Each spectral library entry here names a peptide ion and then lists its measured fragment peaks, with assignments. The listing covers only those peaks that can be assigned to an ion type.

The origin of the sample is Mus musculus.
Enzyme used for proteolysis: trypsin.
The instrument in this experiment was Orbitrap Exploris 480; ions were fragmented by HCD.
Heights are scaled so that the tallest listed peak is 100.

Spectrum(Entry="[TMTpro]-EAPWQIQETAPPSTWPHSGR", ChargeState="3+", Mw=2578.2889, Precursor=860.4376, peaks=[(101.071,23,"imm. Q"),(159.092,13,"imm. W"),(175.119,3,"y1"),(235.119,7,"int. PH"),(240.098,3,"int. QE-H2O"),(242.150,12,"int. QI"),(256.144,3,"int. PW-CO"),(258.108,10,"int. QE"),(284.139,11,"int. PW"),(305.214,4,"whole tag"),(319.172,5,"y3"),(371.192,3,"int. IQE"),(412.199,15,"y7-NH3 2+"),(434.257,25,"b1"),(456.231,3,"y4"),(477.299,5,"a2"),(505.294,97,"b2"),(512.751,9,"y9 2+"),(536.257,8,"y5-NH3"),(553.284,35,"y5"),(561.278,30,"y10 2+"),(569.271,4,"int. PPSTW"),(602.346,15,"b3"),(739.363,9,"y6"),(760.431,14,"a4"),(788.426,45,"b4"),(840.410,6,"y7"),(888.490,9,"a5"),(916.485,69,"b5"),(927.443,11,"y8"),(1024.496,30,"y9"),(1029.569,26,"b6"),(1103.538,6,"y10-H2O"),(1104.526,12,"y10-NH3"),(1121.549,100,"y10"),(1157.629,4,"b7"),(1192.586,15,"y11"),(1293.634,16,"y12"),(1422.676,11,"y13"),(1533.717,4,"y14-NH3"),(1550.736,7,"y14")])
Probability: 99%

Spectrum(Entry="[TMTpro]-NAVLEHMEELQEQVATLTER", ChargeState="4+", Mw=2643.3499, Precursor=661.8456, peaks=[(101.071,34,"imm. Q"),(102.055,100,"imm. E"),(104.053,47,"imm. M"),(110.071,36,"imm. H"),(175.119,53,"y1"),(305.214,28,"whole tag"),(484.778,24,"b6 2+"),(550.297,13,"b7 2+"),(614.819,32,"b8 2+"),(619.340,14,"y5"),(679.339,53,"b9 2+"),(690.377,47,"y6"),(735.882,29,"b10 2+"),(789.447,17,"y7"),(831.491,22,"b5")])
Probability: 99%

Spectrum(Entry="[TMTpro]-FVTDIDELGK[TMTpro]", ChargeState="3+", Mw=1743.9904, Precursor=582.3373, peaks=[(102.055,16,"imm. E"),(183.113,1,"int. VT-H2O"),(189.087,1,"int. TD-CO"),(199.071,3,"int. TD-H2O"),(201.123,10,"int. VT"),(217.082,11,"int. TD"),(226.164,1,"y1 2+"),(227.066,1,"int. DE-H2O"),(229.118,10,"int. DI"),(245.077,16,"int. DE"),(305.214,8,"whole tag"),(312.155,2,"int. TDI-H2O"),(330.166,1,"int. TDI"),(344.145,4,"int. DID"),(358.161,1,"int. IDE"),(424.288,5,"a1"),(445.193,3,"int. TDID"),(451.320,15,"y1"),(452.283,37,"b1"),(490.332,1,"y2-H2O"),(508.341,100,"y2"),(523.356,4,"a2"),(551.351,33,"b2"),(621.425,19,"y3"),(624.402,1,"a3"),(634.388,7,"b3-H2O"),(652.399,15,"b3"),(732.458,2,"y4-H2O"),(749.415,4,"b4-H2O"),(750.468,4,"y4"),(767.425,98,"b4"),(852.514,2,"a5"),(865.494,3,"y5"),(880.510,10,"b5"),(995.537,25,"b6"),(1096.585,3,"a7"),(1124.579,11,"b7")])
Probability: 99%